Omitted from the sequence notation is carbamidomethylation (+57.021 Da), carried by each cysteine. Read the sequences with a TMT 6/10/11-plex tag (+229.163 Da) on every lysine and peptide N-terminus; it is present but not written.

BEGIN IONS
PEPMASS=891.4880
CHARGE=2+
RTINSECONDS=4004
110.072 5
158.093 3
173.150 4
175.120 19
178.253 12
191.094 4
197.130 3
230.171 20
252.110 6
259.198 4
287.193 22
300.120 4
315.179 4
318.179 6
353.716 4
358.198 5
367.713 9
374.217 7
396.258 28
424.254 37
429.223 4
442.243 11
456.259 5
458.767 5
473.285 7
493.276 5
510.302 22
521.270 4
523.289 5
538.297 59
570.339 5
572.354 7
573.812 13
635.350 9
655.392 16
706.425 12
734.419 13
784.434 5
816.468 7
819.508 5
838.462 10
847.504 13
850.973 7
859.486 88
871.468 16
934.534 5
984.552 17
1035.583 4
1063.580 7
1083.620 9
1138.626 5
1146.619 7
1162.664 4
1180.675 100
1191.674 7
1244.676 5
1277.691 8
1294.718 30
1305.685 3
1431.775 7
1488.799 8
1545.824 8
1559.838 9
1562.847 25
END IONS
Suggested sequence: GHNPVLSEM(ox)VVGAAR - confident
PTMs: oxidation on M9
Molecular formula: C73[13C]4H129N22[15N]O23S
Theoretical neutral mass: 1780.9457 Da
Mass error: +8.8 ppm
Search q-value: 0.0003
Protein match: Carbon monoxide dehydrogenase (Dhaf_2798, B8FXA3)
Species: Desulfitobacterium hafniense
Specificity: one end was not made by the enzyme
Residues the ladder does not order: G12-A14
Peaks accounted for: 175.120 y_1 +R | 374.217 y_4 +GAA | 473.285 y_5 +V | 572.354 y_6 +V | 1244.676 y_12 | 287.193 b_1 +G | 424.254 b_2 +H | 538.297 b_3 +N | 635.350 b_4 +P | 734.419 b_5 +V | 847.504 b_6 +L | 934.534 b_7 +S | 1063.580 b_8 +E | 158.093 y_1-17 | 456.259 y_5-17 | 655.392 y_7-64 | 784.434 y_8-64 | 871.468 y_9-64 | 984.552 y_10-64 | 1083.620 y_11-64 | 1180.675 y_12-64 | 1294.718 y_13-64 | 1431.775 y_14-64 | 521.270 b_3-17 | 458.767 b_7-18^2 | 523.289 b_8-18^2 | 1146.619 b_9-64 | 259.198 a_1 | 396.258 a_2 | 510.302 a_3 | 706.425 a_5 | 819.508 a_6 | 1035.583 a_8 | 859.486 precursor-64^2 | 110.072 immonium H | 230.171 whole tag

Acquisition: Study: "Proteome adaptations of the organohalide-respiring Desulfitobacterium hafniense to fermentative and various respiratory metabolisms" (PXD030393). The sample material stems from Desulfitobacterium hafniense DCB-2. Conditions of this sample: strain: DCB-2; material: cells; extract: OFF-Gel peptide fraction; fraction: 09. The digest was prepared with trypsin. Tandem mass spectra were obtained on Orbitrap Fusion Lumos by means of HCD fragmentation.